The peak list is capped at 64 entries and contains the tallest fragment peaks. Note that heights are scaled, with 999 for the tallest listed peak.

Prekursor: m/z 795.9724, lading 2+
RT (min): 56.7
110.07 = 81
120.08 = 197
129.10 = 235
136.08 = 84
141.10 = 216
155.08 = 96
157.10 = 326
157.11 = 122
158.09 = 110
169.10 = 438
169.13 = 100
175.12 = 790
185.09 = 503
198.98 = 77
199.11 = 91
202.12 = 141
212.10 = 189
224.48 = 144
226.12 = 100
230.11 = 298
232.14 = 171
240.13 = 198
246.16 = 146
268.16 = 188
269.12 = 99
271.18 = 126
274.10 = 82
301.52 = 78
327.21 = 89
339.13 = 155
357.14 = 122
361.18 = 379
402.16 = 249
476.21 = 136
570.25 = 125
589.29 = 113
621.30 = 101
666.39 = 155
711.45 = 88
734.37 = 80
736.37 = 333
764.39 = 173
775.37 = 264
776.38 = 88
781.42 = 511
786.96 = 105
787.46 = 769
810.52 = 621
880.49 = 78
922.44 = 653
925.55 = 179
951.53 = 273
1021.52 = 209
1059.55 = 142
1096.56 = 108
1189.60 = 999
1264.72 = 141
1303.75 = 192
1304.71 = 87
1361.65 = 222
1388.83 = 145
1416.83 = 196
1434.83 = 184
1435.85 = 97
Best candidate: RGLPLEDVAPAALLR
Estimated confidence: confident, 99%
Mods: none | Elemental formula: C71H123N21O20 | Calculated monoisotopic mass: 1589.9253 Da | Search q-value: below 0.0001 | From protein: Small ribosomal subunit protein uS5 (rpsE, A0ABY6IA55) | Residues: 180-194
Peaks accounted for: [(175.12, "y1"), (711.45, "y7"), (810.52, "y8"), (925.55, "y9"), (1264.72, "y12"), (1434.83, "y14"), (327.21, "b3"), (666.39, "b6"), (781.42, "b7"), (880.49, "b8"), (951.53, "b9"), (1303.75, "b13"), (1416.83, "b14"), (157.11, "y1-H2O"), (158.09, "y1-NH3"), (271.18, "y2-NH3"), (764.39, "b7-NH3"), (1388.83, "a14"), (786.96, "prec-H2O^2"), (787.46, "prec-NH3^2"), (240.13, "internal-APA"), (268.16, "internal-GLP")]

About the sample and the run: Species: Streptomyces peucetius subsp. caesius. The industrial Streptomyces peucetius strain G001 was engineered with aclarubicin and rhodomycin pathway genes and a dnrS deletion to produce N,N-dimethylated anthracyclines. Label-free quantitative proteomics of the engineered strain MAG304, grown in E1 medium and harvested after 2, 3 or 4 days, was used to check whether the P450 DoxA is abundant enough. The peptides result from digestion with trypsin. The spectra come from Q Exactive HF, and fragmentation was by HCD.